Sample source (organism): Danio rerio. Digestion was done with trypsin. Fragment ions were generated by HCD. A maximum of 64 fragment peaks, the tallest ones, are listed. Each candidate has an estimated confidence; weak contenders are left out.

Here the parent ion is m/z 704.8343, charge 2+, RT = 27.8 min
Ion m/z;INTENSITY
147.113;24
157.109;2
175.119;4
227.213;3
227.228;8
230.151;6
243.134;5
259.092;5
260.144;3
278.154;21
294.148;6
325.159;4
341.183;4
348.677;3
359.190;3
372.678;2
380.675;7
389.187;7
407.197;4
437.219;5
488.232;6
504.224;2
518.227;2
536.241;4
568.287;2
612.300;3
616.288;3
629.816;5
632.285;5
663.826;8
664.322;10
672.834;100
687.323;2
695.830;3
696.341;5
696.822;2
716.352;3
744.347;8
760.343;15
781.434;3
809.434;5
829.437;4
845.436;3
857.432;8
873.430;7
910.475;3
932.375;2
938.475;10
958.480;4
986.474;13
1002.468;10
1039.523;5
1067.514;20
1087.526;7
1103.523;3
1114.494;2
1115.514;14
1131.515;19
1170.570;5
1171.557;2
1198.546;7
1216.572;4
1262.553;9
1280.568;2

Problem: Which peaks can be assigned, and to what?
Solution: 147.113 -> y1, 260.144 -> y2-18, 278.154 -> y2, 380.675 -> b6^2+, 389.187 -> y3-18, 407.197 -> y3, 437.219 -> b7^2+, 504.224 -> b4, 518.227 -> y4-18, 536.241 -> y4, 568.287 -> b5-64, 632.285 -> b5, 672.834 -> prec-64^2+, 695.830 -> prec-18^2+, 696.341 -> b6-64, 760.343 -> b6, 809.434 -> b7-64, 845.436 -> a7, 873.430 -> b7, 938.475 -> b8-64, 1002.468 -> b8, 1067.514 -> b9-64, 1103.523 -> a9, 1114.494 -> b9-17, 1131.515 -> b9, 1262.553 -> b10

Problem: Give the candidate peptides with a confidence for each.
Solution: RAM(ox)EQQLEEMK - 99%